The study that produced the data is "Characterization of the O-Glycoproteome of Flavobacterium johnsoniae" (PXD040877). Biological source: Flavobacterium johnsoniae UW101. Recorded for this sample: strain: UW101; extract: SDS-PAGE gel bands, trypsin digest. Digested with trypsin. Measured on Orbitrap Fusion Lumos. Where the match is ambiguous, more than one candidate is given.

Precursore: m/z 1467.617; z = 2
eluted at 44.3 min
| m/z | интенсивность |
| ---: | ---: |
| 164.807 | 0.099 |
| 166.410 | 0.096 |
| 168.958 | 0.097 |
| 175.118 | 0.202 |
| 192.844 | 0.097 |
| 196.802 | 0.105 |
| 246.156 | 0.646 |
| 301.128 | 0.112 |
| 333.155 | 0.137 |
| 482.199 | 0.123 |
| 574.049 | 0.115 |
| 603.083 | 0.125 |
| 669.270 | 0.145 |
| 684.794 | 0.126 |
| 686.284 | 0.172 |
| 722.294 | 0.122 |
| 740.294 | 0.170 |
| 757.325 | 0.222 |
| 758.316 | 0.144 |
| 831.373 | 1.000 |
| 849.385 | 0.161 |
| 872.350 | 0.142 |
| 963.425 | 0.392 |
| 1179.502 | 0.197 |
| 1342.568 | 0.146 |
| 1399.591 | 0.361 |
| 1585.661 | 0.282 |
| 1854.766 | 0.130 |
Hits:
1. SGTGTNWANPAYEWGYTDNW(+15.99)ANTDAR, 0.35
Fragment assignments: y1+ 175.118 | y2+ 246.156 | internal NW 301.128 | b7-H2O+ 686.284 | b8-H2O+ 757.325 | b8-NH3+ 758.316 | y7-H2O+ 831.373 | y7+ 849.385 | b9-NH3+ 872.350 | y8+ 963.425 | y10+ 1179.502 | y11+ 1342.568 | y12+ 1399.591 | y13+ 1585.661